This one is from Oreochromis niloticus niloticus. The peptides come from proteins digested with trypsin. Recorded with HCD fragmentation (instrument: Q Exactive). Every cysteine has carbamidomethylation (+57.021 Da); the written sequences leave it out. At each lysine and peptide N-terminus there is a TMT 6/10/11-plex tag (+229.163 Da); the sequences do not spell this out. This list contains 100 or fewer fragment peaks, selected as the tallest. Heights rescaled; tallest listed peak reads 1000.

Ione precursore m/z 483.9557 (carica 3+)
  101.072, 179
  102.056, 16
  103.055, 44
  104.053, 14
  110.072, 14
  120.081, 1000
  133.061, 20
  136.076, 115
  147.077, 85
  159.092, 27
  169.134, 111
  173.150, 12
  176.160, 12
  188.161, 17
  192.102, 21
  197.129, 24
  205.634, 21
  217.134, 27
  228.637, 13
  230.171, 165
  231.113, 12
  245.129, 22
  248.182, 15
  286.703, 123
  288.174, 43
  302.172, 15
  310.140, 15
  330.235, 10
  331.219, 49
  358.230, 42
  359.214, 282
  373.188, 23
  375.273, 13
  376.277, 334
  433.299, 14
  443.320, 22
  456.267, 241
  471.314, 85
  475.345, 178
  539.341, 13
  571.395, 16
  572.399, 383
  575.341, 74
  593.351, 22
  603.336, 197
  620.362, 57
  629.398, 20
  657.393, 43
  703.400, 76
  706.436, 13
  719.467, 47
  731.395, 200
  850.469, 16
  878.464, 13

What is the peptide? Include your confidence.
EPFQFPVK - 0.99

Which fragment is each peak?
376.277 [y1]; 475.345 [y2]; 572.399 [y3]; 286.703 [y3^2]; 719.467 [y4]; 359.214 [b1]; 456.267 [b2]; 603.336 [b3]; 731.395 [b4]; 878.464 [b5]; 331.219 [a1]; 575.341 [a3]; 703.400 [a4]; 850.469 [a5]; 169.134 [internal PV-CO]; 197.129 [internal PV]; 217.134 [internal PF-CO]; 245.129 [internal PF]; 373.188 [internal PFQ]; 101.072 [immonium Q]; 102.056 [immonium E]; 120.081 [immonium F]; 230.171 [intact tag]

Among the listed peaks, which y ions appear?
y1, y2, y3 and y4.